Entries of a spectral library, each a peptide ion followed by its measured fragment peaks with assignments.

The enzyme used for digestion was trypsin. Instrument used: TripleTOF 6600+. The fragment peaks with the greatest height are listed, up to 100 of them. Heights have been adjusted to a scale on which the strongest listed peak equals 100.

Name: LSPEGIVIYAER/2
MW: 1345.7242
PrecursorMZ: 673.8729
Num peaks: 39
173.129 3 a2
175.121 2 y1
185.090 1
199.108 4
200.139 1
201.122 4 b2
227.101 8
284.124 3 int. PEG
369.215 5
371.158 1 int. SPEG
375.201 3 y3
397.210 8 int. PEGI
409.211 1 b4-18
484.242 3 b5
496.280 2 int. PEGIV
538.263 9 y4
579.314 1 b6-18
583.310 1
597.331 4 b6
609.362 3 int. PEGIVI
617.330 9 y11^2
651.345 15 y5
665.364 1 precursor-17^2
685.337 1
696.394 2 b7
707.394 1
750.418 22 y6
809.482 2 b8
863.497 4 y7
920.523 21 y8
972.497 1
1049.571 8 y9
1059.548 1
1128.604 2 y10-18
1143.047 2
1146.617 100 y10
1233.657 1 y11
1328.708 1
1346.743 2 precursor
Match confidence: probable, 90%

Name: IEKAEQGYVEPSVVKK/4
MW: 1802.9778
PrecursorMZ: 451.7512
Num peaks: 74
129.103 14 y1-18
132.077 6
136.074 36 imm. Y
147.112 6 y1
157.132 6
201.122 8
221.093 6
229.118 8
240.132 6
243.108 12
249.159 35
275.210 6 y2
277.154 6 b5-18^2
320.153 6
329.217 26 y6^2
367.192 11
373.538 8
395.181 8
406.706 8
425.720 8
442.750 13
447.505 8
460.228 11 b8^2
461.246 8
473.341 14 y4
475.759 16
476.250 10
485.243 13
511.271 10
554.296 8
558.633 5
559.795 11
560.369 13 y5
589.312 10
625.297 22
626.299 59
636.350 22
657.429 100 y6
662.322 10
690.381 8
699.369 6 b6
702.446 8
703.378 11
717.368 11
717.894 6
718.355 13
739.389 18
756.375 10 b7
768.453 11 y7-18
776.393 10
786.477 6 y7
787.464 5
790.398 24
806.387 5
885.539 8 y8
888.429 6
891.448 3
891.453 11 a8
901.397 13
901.467 3
905.431 8
919.445 18 b8
1017.446 5
1018.527 3 b9
1019.519 10
1034.447 2
1034.507 3
1035.474 3
1147.554 3 b10
1198.585 22
1200.527 1
1287.704 1
1313.684 1
1457.741 10
Match confidence: confident, 99%

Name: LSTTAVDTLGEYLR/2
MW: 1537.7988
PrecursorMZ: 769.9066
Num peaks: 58
197.089 4
201.125 8 b2
230.076 8
245.126 8
248.134 13
256.170 8
256.207 4
258.108 4
258.145 4
268.172 8
284.162 25 b3-18
355.198 11
385.214 8 b4-18
438.223 8
442.236 8
451.253 8
456.237 8 b5-18
474.260 13 b5
474.301 4
537.299 8
538.265 8
573.311 8
580.305 17 y4
637.329 33 y5
638.340 8
670.348 8 b7-18
695.851 8
713.350 13
736.828 8
750.413 21 y6
752.399 13
851.477 17 y7
852.455 8
892.383 8
912.421 8
926.411 8
948.492 8 y8-18
966.486 100 y8
998.437 8
999.495 8
1017.558 8
1047.563 8 y9-18
1065.551 59 y9
1088.544 8 b11
1102.482 8
1136.576 25 y10
1137.600 13
1184.540 4
1184.612 4
1237.593 8
1237.659 17 y11
1284.614 8
1319.689 8
1338.652 4
1338.734 4
1339.659 8
1424.638 8
1455.688 4
Match confidence: confident, 99%

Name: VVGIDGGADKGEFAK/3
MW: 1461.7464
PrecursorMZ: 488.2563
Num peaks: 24
129.101 1 y1-18
143.117 5 int. GI-28
147.113 2 y1
171.113 1 int. GI
171.149 32 a2
199.144 14 b2
256.166 2 b3
365.218 1 y3
551.279 1 y5
630.834 1
633.818 1
679.380 1 y6
794.405 1 y7
900.399 2
922.459 1 y9
979.485 6 y10
1047.476 1
1094.512 13 y11
1118.511 2
1207.599 3 y12
1246.610 1 y13-18
1264.616 100 y13
1363.687 17 y14
1462.752 3 precursor
Match confidence: confident, 99%